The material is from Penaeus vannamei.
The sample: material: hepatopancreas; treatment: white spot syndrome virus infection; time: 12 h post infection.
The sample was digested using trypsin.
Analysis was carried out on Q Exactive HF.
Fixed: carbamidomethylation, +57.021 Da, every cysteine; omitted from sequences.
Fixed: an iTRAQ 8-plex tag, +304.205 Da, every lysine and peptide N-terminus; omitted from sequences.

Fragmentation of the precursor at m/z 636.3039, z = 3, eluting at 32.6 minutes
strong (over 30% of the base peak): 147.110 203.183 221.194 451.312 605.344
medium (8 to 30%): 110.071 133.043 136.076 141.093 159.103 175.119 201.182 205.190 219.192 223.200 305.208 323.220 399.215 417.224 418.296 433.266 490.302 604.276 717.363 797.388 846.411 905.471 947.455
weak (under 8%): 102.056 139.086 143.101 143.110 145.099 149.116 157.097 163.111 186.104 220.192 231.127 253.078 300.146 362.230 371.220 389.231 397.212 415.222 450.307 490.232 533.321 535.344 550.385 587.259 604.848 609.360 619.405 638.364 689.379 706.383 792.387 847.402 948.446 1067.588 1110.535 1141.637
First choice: QGFCYTEINSNNR
Est. probability: 0.99
Also possible: none
Mods: only the fixed ones
Chemical formula: C73[13C]7H123N24[15N]O27S
Monoisotopic mass: 1905.8946 Da
Precursor error: -2.5 ppm
Share of listed intensity explained: 20%
Bond coverage: 9 of 12
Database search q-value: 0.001
Protein: Putative fibrillin-2-like (C7M84_002386, A0A3R7PW33)
Taxon: Penaeus vannamei
Neutral mass: 1905.890 Da
What each peak is: 175.119 [y1]; 490.232 [y4]; 604.276 [y5]; 717.363 [y6]; 846.411 [y7]; 947.455 [y8]; 1110.535 [y9]; 433.266 [b1]; 490.302 [b2]; 797.388 [b4]; 587.259 [y5-NH3]; 609.360 [a3]; 102.056 [imm(E)]; 133.043 [imm(C(cam))]; 136.076 [imm(Y)]